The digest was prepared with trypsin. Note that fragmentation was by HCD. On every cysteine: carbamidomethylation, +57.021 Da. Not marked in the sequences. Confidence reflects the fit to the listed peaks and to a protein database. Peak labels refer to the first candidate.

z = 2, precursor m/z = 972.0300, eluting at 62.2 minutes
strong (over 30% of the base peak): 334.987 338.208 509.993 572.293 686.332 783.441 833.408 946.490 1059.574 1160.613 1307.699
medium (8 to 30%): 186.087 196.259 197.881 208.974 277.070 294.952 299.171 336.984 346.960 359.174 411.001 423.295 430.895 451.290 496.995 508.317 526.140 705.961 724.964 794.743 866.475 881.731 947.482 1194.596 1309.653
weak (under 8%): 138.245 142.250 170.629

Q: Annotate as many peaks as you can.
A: 186.087: int GQ, 299.171: int LGQ, 338.208: b3+, 359.174: int FNP, 423.295: a4+, 451.290: b4+, 508.317: b5+, 572.293: y4+, 686.332: y5+, 783.441: b7+, 833.408: y6+, 866.475: b8-H2O+, 946.490: y7+, 1059.574: y8+, 1160.613: y9+, 1307.699: y10+

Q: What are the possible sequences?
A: {"(-17.03)-QLLLGQFTLLFNPWNR": "99%"}

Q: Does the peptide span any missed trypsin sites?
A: Missed sites: 0.

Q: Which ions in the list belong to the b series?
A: b3, b4, b5 and b7.

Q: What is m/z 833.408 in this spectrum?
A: You are looking at y6+ at m/z 833.408, which corresponds to the last 6 residues (FNPWNR), charge 1+.

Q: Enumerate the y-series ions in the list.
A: y4, y5, y6, y7, y8, y9 and y10.